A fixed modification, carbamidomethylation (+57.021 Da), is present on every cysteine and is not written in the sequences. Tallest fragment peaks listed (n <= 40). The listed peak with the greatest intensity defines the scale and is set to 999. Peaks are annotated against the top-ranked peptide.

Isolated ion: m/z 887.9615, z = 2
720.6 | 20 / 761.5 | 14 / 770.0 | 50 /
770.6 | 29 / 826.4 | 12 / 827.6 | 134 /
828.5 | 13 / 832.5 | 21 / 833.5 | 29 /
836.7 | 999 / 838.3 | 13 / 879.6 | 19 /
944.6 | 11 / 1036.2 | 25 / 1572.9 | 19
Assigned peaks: b8-H2O (826.4); b8-NH3 (827.6); b8-NH3+i (828.5); y9 (832.5)
Peptide matches: {"SITDQLDAVGNTTAAIGK": "60%"}
Observed mass: 1773.908 Da

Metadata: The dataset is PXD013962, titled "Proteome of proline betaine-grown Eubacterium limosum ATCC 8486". The sample analysed here came from Eubacterium limosum. Sample details: strain: ATCC 8486; material: cells; medium: defined medium with 50 mM proline betaine; treatment: growth substrate proline betaine. Protein digestion was performed with trypsin. The peptides were measured on Orbitrap Fusion. Expect fragment mass errors of up to 0.5 m/z.